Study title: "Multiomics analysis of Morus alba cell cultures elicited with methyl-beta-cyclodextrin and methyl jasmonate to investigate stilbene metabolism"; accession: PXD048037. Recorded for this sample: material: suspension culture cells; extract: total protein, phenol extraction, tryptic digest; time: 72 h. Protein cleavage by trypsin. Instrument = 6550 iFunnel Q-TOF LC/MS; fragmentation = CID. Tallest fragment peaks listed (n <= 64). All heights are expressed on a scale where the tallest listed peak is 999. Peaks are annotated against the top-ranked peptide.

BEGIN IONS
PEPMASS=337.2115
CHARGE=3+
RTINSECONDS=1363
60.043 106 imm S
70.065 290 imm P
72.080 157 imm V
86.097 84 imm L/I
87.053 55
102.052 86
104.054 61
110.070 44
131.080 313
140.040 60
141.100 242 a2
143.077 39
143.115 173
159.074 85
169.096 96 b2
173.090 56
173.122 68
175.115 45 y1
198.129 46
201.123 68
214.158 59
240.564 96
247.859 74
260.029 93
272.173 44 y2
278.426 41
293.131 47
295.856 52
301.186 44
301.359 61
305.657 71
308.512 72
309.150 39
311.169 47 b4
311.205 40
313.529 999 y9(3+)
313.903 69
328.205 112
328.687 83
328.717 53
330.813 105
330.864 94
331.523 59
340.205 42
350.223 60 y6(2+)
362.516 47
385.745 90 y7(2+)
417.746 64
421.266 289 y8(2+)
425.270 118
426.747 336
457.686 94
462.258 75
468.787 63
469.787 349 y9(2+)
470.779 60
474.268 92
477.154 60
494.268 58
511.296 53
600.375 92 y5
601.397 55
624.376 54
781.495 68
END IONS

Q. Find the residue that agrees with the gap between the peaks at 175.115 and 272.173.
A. That is a gap of 97.058, so it matches proline (P) (residue mass 97.053).

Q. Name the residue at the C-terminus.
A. The residue is arginine (R).

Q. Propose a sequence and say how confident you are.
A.
1. APAAVSIKPR: near certain, 99%